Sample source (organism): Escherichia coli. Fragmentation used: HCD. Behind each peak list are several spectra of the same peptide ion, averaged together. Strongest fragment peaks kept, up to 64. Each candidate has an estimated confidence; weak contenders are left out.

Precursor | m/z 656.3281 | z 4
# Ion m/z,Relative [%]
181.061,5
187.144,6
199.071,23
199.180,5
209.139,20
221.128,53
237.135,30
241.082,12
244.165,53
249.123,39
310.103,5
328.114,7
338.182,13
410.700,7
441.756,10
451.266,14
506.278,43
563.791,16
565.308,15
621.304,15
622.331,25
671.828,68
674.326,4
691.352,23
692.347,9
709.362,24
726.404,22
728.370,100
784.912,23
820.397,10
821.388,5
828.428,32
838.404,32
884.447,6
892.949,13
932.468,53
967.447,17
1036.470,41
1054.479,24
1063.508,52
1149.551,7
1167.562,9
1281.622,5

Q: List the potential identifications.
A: HVTLNGSEESIITDDERPFVAHR (prob. 99%)

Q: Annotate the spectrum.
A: 209.139 [a2] | 237.135 [b2] | 338.182 [b3] | 410.700 [b8-H2O++] | 441.756 [y7++] | 451.266 [b4] | 506.278 [y8++] | 563.791 [y9++] | 565.308 [b5] | 621.304 [y10++] | 622.331 [b6] | 671.828 [y11++] | 691.352 [b13++] | 709.362 [b7] | 726.404 [y6] | 728.370 [y12++] | 784.912 [y13++] | 820.397 [b8-H2O] | 821.388 [b8-H2O isotope] | 828.428 [y14++] | 838.404 [b8] | 892.949 [y15++] | 967.447 [b9] | 1036.470 [b10-H2O] | 1054.479 [b10] | 1149.551 [b11-H2O] | 1167.562 [b11]

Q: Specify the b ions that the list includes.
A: b2, b3, b4, b5, b6, b7, b8, b9, b10, b11 and b13.